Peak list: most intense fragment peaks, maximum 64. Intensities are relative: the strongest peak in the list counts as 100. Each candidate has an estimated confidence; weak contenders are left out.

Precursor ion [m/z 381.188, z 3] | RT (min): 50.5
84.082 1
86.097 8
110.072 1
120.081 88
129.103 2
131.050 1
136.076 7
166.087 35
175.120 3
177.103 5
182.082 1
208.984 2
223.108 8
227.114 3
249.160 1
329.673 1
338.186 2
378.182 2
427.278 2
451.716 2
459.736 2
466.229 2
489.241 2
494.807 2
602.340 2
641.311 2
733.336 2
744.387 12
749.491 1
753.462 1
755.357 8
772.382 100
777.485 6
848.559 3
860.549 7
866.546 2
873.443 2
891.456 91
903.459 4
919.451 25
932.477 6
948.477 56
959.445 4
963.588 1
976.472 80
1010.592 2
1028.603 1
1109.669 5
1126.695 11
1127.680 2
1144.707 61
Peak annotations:
y1 +F: 166.09
y2 +G: 223.11
b7^2: 329.67
b8 +N: 772.38
b9 +F: 919.45
b10 +G: 976.47
b2-NH3: 227.11
b7-NH3: 641.31
b8-NH3: 755.36
b8-NH3^2: 378.18
b9-NH3^2: 451.72
b10-NH3: 959.45
a8: 744.39
a9: 891.46
a10: 948.48
immonium F: 120.08
Candidate sequences:
  SRSGRGGNFGF: 0.90
Modifications: none; Share of listed intensity explained: 76%; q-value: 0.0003; Measured neutral mass: 1140.542 Da

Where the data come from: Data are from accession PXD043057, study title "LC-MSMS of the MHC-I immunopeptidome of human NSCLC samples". organism=Homo sapiens. Recorded for this sample: material: lung tumor tissue; clinical group: non-small cell lung carcinoma; extract: MHC class I immunoprecipitation (W6/32), eluted peptides. Protease: none. Measured on orbitrap.